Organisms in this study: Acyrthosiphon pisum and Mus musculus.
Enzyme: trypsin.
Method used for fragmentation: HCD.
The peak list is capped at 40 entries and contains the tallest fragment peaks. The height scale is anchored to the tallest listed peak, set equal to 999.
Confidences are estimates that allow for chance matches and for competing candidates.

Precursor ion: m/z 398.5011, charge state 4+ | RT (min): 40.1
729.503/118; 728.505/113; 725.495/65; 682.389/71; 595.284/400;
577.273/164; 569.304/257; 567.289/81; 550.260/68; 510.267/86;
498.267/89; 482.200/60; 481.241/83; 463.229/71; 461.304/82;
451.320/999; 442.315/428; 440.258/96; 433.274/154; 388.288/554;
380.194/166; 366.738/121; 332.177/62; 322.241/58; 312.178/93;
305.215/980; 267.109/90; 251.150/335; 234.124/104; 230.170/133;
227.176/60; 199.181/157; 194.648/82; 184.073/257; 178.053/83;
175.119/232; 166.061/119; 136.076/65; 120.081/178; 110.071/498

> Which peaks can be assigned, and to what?
451.320 y1 +K[+304.2071]; 442.315 y2^2 +K[+304.2071]; 251.150 b2 +IH; 380.194 b3 +E; 481.241 b4 +T; 595.284 b5 +N; 463.229 b4-H2O; 577.273 b5-H2O; 567.289 a5; 482.200 internal HETN; 110.071 H immonium; 305.215 cleaved tag

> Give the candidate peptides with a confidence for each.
{"IHETNLK[+304.2071]K[+304.2071]": "confident"}

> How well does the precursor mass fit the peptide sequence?
By calculation the m/z is 398.5010, which means an error of +0.2 ppm.

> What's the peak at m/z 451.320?
m/z 451.320 is labelled y1, which refers to the last residue (K), charge 1+.